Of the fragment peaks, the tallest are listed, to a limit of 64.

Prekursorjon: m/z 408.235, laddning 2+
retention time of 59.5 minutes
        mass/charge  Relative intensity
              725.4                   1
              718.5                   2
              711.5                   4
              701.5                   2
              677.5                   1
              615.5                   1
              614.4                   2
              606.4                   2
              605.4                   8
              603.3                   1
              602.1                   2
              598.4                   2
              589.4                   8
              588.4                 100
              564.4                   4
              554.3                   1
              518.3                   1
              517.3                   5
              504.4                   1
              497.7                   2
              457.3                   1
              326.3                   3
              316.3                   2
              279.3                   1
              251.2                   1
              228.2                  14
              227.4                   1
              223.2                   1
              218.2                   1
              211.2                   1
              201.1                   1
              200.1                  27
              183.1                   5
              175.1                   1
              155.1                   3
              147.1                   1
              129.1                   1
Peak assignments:
200.1 a2 or y2-H2O
228.2 b2
517.3 y5
518.3 y5 13C
588.4 y6
589.4 y6 13C
598.4 b6
Assignment: NIADAIAK 98%
Molecular formula: C35H62N10O12; Theoretical neutral mass: 814.4549 Da; Explained intensity: 73%; Bonds covered: 3 of 7; Protein: Pilus assembly protein PilM (B9G79_10940, A0A1Z3N9A0); Taxon: Bdellovibrio bacteriovorus

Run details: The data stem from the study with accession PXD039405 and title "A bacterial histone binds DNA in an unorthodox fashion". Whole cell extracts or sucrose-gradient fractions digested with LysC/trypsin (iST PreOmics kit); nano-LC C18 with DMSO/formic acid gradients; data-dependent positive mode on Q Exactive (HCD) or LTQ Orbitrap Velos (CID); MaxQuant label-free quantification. Experimental condition: organism: Bdellovibrio bacteriovorus; material: cells; extract: sucrose gradient top fraction (soluble cytosolic proteins); method: LTQ Orbitrap Velos, CID, 120 min stepped gradient. enzyme=trypsin. Fragmented using CID. Fragment tolerance: 0.5 m/z.